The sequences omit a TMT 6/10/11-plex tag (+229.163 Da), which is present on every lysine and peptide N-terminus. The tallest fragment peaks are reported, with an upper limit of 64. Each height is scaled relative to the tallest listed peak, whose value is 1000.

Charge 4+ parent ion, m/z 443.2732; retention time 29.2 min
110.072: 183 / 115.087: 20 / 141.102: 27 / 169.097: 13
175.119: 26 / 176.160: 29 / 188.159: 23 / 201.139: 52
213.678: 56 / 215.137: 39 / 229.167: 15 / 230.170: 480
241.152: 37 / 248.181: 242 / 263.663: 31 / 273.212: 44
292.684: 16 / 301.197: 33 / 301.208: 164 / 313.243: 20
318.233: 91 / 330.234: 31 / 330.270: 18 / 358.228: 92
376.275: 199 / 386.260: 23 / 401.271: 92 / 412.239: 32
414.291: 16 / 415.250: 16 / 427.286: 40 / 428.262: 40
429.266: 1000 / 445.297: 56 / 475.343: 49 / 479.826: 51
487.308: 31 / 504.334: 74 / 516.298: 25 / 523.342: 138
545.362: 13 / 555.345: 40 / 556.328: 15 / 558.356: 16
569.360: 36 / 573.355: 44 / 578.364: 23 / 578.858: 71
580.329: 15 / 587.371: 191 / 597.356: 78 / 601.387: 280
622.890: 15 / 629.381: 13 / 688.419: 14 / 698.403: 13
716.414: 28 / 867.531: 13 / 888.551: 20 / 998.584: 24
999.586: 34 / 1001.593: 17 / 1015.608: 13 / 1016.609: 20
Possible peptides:
- AQPAQSKPQK (very strong, 99%)
Modifications: only the fixed ones
Elemental formula: C70[13C]12H139N18[15N]3O21
Intensity explained: 70%
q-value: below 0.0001
Protein: PDZ and LIM domain protein 7 (PDLIM7, A0A5F5PGQ0)
Residues: 102-111
Order not fixed by the main ion series: none
Fragment assignments: y1 (376.275), y2 (504.334), y3 (601.387), y3^2+ (301.197), y4^2+ (479.826), y5^2+ (523.342), y6^2+ (587.371), y7^2+ (622.890), b1 (301.208), b2 (429.266), b4 (597.356), y2-NH3 (487.308), y3-NH3^2+ (292.684), y6-H2O^2+ (578.364), y6-NH3^2+ (578.858), b2-NH3 (412.239), b4-NH3 (580.329), a1 (273.212), a2 (401.271), a4 (569.360), internal-PA-CO (141.102), internal-PA (169.097), internal-SK-H2O (427.286), internal-SK (445.297), internal-QSK-H2O (555.345), internal-QSK (573.355), cleaved tag (230.170)

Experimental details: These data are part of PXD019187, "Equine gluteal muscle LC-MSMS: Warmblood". Sample origin: Equus caballus. Conditions of this sample: strain: Warmblood; material: gluteus medius muscle; mixed groups: myofibrillar myopathy and control horses in one TMT10 set; extract: RIPA buffer protein extract, tryptic peptides. Cleaved with trypsin. Tandem mass spectra were obtained on Q Exactive HF.